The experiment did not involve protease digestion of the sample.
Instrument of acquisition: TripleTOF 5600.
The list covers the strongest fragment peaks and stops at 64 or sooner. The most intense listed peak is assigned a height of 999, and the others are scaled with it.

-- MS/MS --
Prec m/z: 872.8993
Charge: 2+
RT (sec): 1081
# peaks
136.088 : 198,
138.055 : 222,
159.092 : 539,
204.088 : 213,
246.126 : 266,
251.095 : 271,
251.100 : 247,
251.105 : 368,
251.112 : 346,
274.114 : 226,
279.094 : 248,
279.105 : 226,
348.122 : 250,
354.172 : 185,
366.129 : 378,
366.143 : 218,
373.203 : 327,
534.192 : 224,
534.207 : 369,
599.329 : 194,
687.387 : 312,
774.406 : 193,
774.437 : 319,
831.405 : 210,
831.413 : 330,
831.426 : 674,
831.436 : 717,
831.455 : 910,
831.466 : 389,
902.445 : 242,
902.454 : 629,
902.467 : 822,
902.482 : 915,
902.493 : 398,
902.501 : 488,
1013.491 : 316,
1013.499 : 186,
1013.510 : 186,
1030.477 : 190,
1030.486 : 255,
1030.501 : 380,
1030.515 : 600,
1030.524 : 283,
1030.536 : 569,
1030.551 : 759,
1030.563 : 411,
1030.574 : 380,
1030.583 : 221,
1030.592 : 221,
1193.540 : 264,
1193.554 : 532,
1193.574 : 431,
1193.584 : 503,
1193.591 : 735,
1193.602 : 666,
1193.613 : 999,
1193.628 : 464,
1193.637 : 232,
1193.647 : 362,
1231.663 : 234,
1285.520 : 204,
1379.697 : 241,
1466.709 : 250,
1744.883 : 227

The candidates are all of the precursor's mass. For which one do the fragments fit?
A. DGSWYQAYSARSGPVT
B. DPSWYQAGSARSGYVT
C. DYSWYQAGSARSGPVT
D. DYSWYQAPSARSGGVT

Option C.

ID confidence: 98%
Peaks accounted for: 373.20 (y4), 687.39 (y7), 774.41 (y8), 831.44 (y9), 902.47 (y10), 1030.52 (y11), 1193.59 (y12), 1379.70 (y13), 1466.71 (y14), 279.09 (b2), 366.13 (b3), 1013.50 (y11-NH3), 348.12 (b3-H2O), 534.19 (b4-H2O), 251.11 (a2), 159.09 (imm W)